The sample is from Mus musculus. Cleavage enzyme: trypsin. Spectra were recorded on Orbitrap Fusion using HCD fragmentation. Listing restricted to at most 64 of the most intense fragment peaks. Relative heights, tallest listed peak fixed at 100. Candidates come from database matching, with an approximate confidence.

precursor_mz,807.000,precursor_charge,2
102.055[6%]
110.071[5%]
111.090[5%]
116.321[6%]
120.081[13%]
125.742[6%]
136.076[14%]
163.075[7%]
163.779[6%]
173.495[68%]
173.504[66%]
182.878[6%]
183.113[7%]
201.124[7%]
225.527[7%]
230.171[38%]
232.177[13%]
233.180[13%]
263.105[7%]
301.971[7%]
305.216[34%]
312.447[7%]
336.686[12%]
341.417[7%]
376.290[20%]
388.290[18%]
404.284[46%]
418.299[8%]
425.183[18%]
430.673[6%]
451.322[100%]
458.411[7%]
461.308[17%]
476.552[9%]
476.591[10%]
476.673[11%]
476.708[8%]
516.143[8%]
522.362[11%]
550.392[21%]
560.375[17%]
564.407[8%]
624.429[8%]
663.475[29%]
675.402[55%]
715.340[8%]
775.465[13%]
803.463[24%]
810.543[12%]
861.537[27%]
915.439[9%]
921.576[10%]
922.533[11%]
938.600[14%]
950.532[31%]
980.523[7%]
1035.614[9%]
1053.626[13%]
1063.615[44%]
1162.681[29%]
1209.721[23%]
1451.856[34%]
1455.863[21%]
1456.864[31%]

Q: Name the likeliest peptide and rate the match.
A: [TMTpro]-VGVDQFLVK[TMTpro]
ID confidence: high, 99%

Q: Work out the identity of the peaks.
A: 120.08 = immonium F | 305.22 = cleaved tag | 376.29 = a1 | 404.28 = b1 | 451.32 = y1 | 461.31 = b2 | 550.39 = y2 | 560.38 = b3 | 663.48 = y3 | 675.40 = b4 | 775.47 = a5 | 803.46 = b5 | 810.54 = y4 | 921.58 = y5-NH3 | 922.53 = a6 | 938.60 = y5 | 950.53 = b6 | 1035.61 = y6-H2O | 1053.63 = y6 | 1063.62 = b7 | 1162.68 = b8 | 1209.72 = y8